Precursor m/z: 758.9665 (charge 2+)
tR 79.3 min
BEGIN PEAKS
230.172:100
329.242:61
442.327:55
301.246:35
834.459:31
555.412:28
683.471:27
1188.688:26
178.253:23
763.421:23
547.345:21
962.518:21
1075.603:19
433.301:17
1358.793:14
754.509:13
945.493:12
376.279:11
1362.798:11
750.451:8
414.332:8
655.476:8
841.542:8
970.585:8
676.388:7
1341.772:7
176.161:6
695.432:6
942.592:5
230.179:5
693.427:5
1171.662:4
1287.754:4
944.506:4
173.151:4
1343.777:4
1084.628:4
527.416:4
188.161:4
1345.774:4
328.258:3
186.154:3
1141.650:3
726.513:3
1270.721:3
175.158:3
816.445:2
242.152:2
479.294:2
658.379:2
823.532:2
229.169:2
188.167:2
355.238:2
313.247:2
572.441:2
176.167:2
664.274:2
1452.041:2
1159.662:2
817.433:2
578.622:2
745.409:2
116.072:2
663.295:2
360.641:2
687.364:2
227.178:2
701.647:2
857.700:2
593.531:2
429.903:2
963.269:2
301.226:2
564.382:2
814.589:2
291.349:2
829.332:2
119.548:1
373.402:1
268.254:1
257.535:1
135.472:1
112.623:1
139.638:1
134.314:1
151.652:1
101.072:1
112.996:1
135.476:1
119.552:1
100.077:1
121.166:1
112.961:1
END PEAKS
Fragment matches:
- 376.28: y1 +K(tmt)
- 433.30: y2 +G
- 547.35: y3 +N
- 676.39: y4 +E
- 763.42: y5 +S
- 834.46: y6 +A
- 962.52: y7 +Q
- 1075.60: y8 +L
- 1188.69: y9 +L
- 329.24: b1 +(tmt)-V
- 442.33: b2 +L
- 555.41: b3 +L
- 683.47: b4 +Q
- 754.51: b5 +A
- 841.54: b6 +S
- 970.59: b7 +E
- 1084.63: b8 +N
- 1141.65: b9 +G
- 658.38: y4-H2O
- 745.41: y5-H2O
- 816.45: y6-H2O
- 817.43: y6-NH3
- 944.51: y7-H2O
- 945.49: y7-NH3
- 1171.66: y9-NH3
- 823.53: b6-H2O
- 301.25: a1
- 414.33: a2
- 527.42: a3
- 655.48: a4
- 726.51: a5
- 942.59: a7
- 750.45: p-NH3²⁺
- 227.18: LL internal
- 242.15: LQ internal
- 355.24: LLQ internal
- 101.07: Imm-Q
- 230.17: intact tag
Sequence: (tmt)-VLLQASENGK(tmt) (99%)
Elemental formula: C61[13C]8H119N15[15N]2O20 | Theoretical neutral mass: 1515.9026 Da | Matched intensity: 77% | Bond coverage: 9 of 9 | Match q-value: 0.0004 | Species: Desulfitobacterium hafniense | Order not fixed by the main ion series: none

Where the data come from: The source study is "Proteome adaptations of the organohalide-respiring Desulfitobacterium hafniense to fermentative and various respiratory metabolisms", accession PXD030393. The sample was sourced from Desulfitobacterium hafniense DCB-2. Sample conditions: strain: DCB-2; material: cells; extract: OFF-Gel peptide fraction; fraction: 06. Peptides were generated by digestion with trypsin. Acquisition: HCD on Orbitrap Fusion Lumos.